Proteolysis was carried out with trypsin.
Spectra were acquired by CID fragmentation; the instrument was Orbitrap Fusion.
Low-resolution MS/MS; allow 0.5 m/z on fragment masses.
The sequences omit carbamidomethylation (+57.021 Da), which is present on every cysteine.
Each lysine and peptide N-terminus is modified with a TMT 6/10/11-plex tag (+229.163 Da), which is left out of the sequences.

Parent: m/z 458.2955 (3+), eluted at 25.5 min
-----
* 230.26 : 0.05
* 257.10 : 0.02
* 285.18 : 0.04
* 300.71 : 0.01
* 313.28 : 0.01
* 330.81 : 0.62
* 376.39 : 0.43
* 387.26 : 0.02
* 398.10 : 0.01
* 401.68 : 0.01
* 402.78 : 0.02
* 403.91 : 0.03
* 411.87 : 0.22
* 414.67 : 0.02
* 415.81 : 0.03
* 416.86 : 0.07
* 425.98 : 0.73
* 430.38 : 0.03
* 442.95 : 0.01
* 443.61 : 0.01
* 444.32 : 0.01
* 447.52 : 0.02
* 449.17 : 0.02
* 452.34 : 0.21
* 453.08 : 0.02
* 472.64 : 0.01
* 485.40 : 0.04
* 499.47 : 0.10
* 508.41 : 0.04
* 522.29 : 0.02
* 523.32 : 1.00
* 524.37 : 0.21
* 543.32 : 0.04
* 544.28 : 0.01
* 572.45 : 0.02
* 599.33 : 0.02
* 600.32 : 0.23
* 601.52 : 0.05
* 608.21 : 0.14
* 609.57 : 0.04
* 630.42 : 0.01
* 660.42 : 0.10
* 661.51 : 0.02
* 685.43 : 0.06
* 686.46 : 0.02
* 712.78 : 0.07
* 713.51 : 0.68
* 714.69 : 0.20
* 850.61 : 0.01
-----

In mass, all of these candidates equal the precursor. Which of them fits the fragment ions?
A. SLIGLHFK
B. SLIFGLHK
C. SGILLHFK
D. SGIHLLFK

Result: A, SLIGLHFK.

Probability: 99%
Ions assigned: 330.81 y3^2, 376.39 y1, 387.26 y4^2, 415.81 y5^2, 416.86 b6-H2O^2, 425.98 b6^2, 430.38 b2, 452.34 precursor-H2O^3, 499.47 b7^2, 523.32 y2, 524.37 y2 isotope, 543.32 b3, 544.28 b3 isotope, 600.32 b4, 660.42 y3, 661.51 y3 isotope, 713.51 b5, 714.69 b5 isotope